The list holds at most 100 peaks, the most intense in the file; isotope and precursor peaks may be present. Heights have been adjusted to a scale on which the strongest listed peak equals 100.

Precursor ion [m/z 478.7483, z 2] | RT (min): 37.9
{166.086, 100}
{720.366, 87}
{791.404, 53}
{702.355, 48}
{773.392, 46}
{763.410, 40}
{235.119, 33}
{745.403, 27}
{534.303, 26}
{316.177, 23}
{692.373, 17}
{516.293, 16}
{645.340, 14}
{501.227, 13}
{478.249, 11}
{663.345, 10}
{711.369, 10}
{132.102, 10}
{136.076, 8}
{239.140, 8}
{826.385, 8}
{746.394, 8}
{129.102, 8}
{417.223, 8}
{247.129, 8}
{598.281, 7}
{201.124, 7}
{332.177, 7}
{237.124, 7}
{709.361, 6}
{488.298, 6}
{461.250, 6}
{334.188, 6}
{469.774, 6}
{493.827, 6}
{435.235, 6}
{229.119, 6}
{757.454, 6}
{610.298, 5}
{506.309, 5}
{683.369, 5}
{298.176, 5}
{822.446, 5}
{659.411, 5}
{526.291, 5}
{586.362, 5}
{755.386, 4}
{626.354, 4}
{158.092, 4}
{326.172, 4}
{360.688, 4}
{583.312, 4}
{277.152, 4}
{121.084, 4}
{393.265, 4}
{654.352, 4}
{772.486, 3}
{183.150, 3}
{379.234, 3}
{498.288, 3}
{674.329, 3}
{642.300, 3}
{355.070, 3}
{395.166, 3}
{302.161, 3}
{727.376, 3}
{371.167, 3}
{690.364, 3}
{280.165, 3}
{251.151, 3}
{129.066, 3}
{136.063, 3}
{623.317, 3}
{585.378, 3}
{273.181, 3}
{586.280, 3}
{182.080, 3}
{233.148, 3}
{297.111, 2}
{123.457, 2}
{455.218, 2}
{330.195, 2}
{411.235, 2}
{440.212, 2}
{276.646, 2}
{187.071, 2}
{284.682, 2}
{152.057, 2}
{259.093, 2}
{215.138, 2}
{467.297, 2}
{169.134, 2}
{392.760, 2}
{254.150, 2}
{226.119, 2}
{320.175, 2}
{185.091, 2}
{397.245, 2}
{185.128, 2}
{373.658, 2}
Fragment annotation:
166.086	y1
720.366	b7
791.404	b8
702.355	b7-H2O
773.392	b8-H2O
763.410	a8
235.119	b2
534.303	b5
316.177	b3-H2O
692.373	a7
516.293	b5-H2O
645.340	b6-H2O
663.345	b6
417.223	b4-H2O
201.124	internal VT
332.177	b6²⁺
237.124	y2
334.188	b3
435.235	b4
229.119	internal VE
506.309	a5
298.176	internal PVT
526.291	internal PVTVE
360.688	b7²⁺
583.312	internal PVTVEG
280.165	internal PVT-H2O
129.066	internal GA
187.071	internal EG
397.245	internal PVTV
Leading candidate: HPVTVEGAF [secure]
Precursor mass error: +6.0 ppm; Explained intensity: 65%; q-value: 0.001; Protein's organism: Homo sapiens; Measured neutral mass: 955.482 Da; Order taken from the database: H1-P2

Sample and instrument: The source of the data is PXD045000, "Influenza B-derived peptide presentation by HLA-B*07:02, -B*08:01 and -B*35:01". The sample under study is from Homo sapiens. Conditions of this sample: strain: C1R.B*35:01; material: B-lymphoblastoid cells; genotype: transfected with HLA-B*35:01; treatment: uninfected; extract: HLA class I peptides immunopurified with W6/32 antibody; fraction: pool 6. Which protease was used? None; the peptides were measured undigested. The data come from Q Exactive.